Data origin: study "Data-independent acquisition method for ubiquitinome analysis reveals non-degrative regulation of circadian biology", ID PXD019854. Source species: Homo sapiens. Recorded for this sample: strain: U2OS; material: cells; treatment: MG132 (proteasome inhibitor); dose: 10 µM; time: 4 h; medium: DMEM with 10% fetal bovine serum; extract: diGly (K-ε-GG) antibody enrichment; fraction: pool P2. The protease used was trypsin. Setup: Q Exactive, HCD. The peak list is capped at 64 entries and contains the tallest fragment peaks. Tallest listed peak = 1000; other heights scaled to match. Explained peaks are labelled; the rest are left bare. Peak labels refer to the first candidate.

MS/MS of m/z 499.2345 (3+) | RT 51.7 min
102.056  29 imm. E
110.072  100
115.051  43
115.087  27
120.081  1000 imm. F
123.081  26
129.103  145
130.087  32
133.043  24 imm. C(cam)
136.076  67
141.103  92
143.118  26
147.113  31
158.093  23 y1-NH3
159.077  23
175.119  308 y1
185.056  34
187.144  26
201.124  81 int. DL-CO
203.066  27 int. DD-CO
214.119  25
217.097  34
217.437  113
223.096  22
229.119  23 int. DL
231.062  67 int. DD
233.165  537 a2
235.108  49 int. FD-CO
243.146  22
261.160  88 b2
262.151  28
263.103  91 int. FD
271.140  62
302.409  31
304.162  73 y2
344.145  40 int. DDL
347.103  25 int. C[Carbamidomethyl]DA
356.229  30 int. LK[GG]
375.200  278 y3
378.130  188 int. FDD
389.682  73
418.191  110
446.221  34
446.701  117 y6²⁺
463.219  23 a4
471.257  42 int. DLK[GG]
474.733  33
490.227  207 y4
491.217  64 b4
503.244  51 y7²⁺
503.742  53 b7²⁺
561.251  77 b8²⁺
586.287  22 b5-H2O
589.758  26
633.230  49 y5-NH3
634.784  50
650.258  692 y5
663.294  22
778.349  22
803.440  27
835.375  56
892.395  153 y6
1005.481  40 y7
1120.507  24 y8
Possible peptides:
1. LFDDLK[GG]C[Carbamidomethyl]DAER (0.99)
Modified residues: a diglycine remnant of ubiquitin on K6 and carbamidomethylation on C7
Theoretical neutral mass: 1494.6773 Da
Intensity explained: 76%
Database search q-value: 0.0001
Protein: Protein unc-45 homolog A (UNC45A, Q9H3U1)
Species: Homo sapiens
Order taken from the database: L1-F2